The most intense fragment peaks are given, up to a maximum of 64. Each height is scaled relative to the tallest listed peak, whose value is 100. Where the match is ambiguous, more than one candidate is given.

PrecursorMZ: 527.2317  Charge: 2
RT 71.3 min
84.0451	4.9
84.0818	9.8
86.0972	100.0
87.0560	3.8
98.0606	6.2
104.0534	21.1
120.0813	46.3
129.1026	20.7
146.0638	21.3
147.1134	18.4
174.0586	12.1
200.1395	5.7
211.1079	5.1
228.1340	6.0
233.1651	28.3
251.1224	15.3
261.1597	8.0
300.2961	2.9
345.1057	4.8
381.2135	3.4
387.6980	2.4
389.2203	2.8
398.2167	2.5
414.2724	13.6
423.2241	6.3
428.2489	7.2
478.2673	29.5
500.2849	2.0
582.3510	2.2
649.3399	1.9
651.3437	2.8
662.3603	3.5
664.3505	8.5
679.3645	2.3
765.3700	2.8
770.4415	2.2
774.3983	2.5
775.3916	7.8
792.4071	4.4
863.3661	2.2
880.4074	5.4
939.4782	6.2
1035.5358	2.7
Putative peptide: (ac)-MDNDIFEK
Confidence: firm
Elemental formula: C45H68N10O17S | Theoretical neutral mass: 1052.4485 Da | Organism: Plasmodium falciparum | Precursor neutral mass: 1052.449 Da
Annotation: imm. E-H2O at 84.0451; imm. K-NH3 at 84.0818; imm. L/I at 86.0972; imm. N at 87.0560; imm. M at 104.0534; imm. F at 120.0813; y1-H2O at 129.1026; a1 at 146.0638; y1 at 147.1134; b1 at 174.0586; internal IF-CO at 233.1651; internal IF at 261.1597; internal DND at 345.1057; y3 at 423.2241; y5 at 651.3437; y7 at 880.4074

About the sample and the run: Taxon: Plasmodium falciparum 3D7. Experimental condition: strain: 3D7. The digest was prepared with trypsin. Measured on Q Exactive HF-X (HCD).